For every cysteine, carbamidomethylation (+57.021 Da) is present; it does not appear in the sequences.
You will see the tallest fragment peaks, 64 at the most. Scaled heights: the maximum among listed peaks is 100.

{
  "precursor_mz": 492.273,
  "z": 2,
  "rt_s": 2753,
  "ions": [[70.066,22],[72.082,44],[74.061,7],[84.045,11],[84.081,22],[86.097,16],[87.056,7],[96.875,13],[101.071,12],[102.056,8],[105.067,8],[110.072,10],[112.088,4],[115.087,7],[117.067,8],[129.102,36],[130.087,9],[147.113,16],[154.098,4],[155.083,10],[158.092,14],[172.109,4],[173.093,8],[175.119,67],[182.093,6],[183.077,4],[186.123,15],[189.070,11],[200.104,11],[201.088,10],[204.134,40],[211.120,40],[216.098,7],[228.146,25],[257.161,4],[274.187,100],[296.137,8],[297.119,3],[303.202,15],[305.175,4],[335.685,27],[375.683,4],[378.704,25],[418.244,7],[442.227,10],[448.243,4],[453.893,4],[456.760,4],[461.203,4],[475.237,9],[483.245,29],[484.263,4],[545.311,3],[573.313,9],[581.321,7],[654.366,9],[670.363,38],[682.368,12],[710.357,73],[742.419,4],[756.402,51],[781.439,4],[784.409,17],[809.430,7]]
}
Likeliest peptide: ARPNAAEVR, high
Chemical formula: C40H70N16O13
Bonds covered: 6 of 8
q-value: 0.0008
Residues whose order the peaks leave open: P3-N4
Fragment ions:
mz,ion
70.07,immonium P
72.08,immonium V
84.05,immonium E-H2O
87.06,immonium N
102.06,immonium E
112.09,immonium R-NH3
158.09,y1-NH3
173.09,int(AE-CO)
175.12,y1
183.08,int(AE-H2O)
201.09,int(AE)
211.12,b2-NH3
228.15,b2
257.16,y2-NH3
274.19,y2
378.70,y7++
448.24,y8-NH3++
456.76,y8++
545.31,y5
581.32,b6
682.37,a7
710.36,b7
756.40,y7
809.43,b8

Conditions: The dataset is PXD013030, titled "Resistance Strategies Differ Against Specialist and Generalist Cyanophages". Experimental condition: organism: Synechococcus; treatment: cyanophage infection. Digestion enzyme: trypsin. The measurements used Q Exactive as the mass spectrometer and HCD for fragmentation.